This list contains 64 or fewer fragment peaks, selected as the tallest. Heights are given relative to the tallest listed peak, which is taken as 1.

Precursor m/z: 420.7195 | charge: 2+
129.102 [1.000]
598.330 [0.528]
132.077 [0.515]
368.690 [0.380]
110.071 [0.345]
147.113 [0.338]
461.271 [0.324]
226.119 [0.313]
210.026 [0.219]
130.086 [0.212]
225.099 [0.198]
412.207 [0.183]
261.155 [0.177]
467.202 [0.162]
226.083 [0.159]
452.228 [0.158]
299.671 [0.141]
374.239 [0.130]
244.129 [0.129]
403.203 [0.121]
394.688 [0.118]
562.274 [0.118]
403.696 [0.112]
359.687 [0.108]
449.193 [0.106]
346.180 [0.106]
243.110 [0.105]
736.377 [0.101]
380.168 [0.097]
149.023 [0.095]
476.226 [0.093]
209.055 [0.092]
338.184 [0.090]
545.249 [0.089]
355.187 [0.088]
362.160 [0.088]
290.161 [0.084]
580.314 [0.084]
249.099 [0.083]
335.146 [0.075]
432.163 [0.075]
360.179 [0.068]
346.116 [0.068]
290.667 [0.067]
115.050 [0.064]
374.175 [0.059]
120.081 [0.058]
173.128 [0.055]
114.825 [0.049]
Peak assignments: y1 +K = 147.113 | y2 +N = 261.155 | y3 +L = 374.239 | y4 +S = 461.271 | y5 +H = 598.330 | y5(2+) = 299.671 | b2 +NQ = 243.110 | b3 +H = 380.168 | b4 +S = 467.202 | y1-18 = 129.102 | y1-17 = 130.086 | y2-17 = 244.129 | y5-18 = 580.314 | y5-18(2+) = 290.667 | y6-17(2+) = 355.187 | b2-18 = 225.099 | b2-17 = 226.083 | b3-18 = 362.160 | b4-18 = 449.193 | b5-18 = 562.274 | parent-17(2+) = 412.207 | internal HSL = 338.184 | internal HSLN = 452.228 | immonium H = 110.071
Best hit: NQHSLNK
Match confidence: 99%
Modifications: none | Molecular formula: C34H57N13O12 | Precursor mass error: -0.6 ppm | Explained intensity: 61% | Cleavages seen: 5 of 6 | Source protein: Small ribosomal subunit protein uS3m (VAR1, P02381) | Residues: 142-148 | Neutral mass: 839.424 Da | Residues the ladder does not order: N1-Q2

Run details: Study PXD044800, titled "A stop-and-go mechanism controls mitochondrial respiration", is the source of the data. Source species: Saccharomyces cerevisiae. Protease for the digest: trypsin. The instrument was Orbitrap Exploris 480.